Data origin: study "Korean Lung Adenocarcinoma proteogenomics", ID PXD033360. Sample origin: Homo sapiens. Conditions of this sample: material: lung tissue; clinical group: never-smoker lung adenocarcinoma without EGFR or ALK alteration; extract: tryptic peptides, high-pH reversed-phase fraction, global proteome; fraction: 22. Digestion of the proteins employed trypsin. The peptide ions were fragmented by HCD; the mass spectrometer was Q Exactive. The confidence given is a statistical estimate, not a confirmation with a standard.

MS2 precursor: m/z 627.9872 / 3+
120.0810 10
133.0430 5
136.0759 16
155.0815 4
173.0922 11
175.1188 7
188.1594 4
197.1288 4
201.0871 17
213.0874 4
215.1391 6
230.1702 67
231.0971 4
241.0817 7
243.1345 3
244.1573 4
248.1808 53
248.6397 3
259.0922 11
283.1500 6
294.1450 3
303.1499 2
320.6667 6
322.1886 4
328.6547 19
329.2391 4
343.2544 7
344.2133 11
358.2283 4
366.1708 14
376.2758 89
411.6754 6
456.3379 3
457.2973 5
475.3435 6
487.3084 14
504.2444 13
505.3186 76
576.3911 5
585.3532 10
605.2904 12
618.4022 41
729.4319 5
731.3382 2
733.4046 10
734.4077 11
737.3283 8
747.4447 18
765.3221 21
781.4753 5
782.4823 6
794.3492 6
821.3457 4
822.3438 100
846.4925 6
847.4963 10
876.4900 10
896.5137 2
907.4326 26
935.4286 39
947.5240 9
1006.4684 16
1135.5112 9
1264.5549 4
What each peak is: y1 +K(tmt) (376.2758); y2 +E (505.3186); y3 +L (618.4022); y4 +E (747.4447); y5 +E (876.4900); y6 +A (947.5240); b1 +(tmt)-N (344.2133); b2 +C(cam) (504.2444); b3 +T (605.2904); b4 +C(cam) (765.3221); b5 +G (822.3438); b6 +L (935.4286); b7 +A (1006.4684); b8 +E (1135.5112); b9 +E (1264.5549); y2-H2O (487.3084); y2-H2O 2+ (244.1573); y4-H2O (729.4319); a4 (737.3283); a5 (794.3492); a6 (907.4326); int. AE-CO (173.0922); int. AE (201.0871); int. EL-CO (215.1391); int. EE-CO (231.0971); int. EE-H2O (241.0817); int. EL (243.1345); int. EE (259.0922); imm. C(cam) (133.0430); whole tag (230.1702)
Proposed peptide: (tmt)-NC(cam)TC(cam)GLAEELEK(tmt)
Match probability: 99%
Mods: a TMT 6/10/11-plex tag on the N-terminus, carbamidomethylation on C2, carbamidomethylation on C4 and a TMT 6/10/11-plex tag on K12 | Formula: C72[13C]8H134N18[15N]2O27S2 | Theoretical neutral mass: 1880.9378 Da | Precursor mass error: +1.1 ppm | Share of listed intensity explained: 71% | Bonds covered: 11 of 11 | Measured neutral mass: 1880.940 Da